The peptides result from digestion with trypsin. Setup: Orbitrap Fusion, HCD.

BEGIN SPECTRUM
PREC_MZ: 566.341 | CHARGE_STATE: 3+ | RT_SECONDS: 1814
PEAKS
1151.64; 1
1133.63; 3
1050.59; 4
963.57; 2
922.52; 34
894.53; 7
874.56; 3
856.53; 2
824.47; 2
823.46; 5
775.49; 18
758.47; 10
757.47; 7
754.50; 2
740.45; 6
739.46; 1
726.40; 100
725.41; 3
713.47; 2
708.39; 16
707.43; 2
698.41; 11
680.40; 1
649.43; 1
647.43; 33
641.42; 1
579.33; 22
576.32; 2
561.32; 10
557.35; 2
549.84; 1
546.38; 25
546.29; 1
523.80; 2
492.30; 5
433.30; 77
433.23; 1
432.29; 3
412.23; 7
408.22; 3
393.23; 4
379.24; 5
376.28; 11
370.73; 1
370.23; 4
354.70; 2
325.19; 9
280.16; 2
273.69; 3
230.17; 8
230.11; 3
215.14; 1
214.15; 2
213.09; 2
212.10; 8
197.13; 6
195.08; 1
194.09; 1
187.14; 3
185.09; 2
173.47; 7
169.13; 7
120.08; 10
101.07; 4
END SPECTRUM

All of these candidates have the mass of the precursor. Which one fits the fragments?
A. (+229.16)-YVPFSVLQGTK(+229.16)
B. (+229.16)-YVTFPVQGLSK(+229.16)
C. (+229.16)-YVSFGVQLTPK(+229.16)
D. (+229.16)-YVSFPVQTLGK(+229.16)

(D)
Matched b and y fragment ions: 7 for A, 3 for B, 5 for C and 15 for D.

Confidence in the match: 99%
Matched peaks:
mz,ion
101.07,Q immonium
120.08,F immonium
169.13,PV-CO internal
187.14,TL-CO internal
197.13,PV internal
212.10,QT-H2O internal
215.14,TL internal
230.11,QT internal
230.17,cleaved tag
273.69,y3++
325.19,PVQ internal
376.28,y1
379.24,y5-H2O++
393.23,b1
433.30,y2
492.30,b2
546.38,y3
561.32,b3-H2O
579.33,b3
647.43,y4
698.41,a4
708.39,b4-H2O
726.40,b4
757.47,y5-H2O
758.47,y5-NH3
775.49,y5
823.46,b5
874.56,y6
894.53,a6
922.52,b6
1050.59,b7
1133.63,b8-H2O
1151.64,b8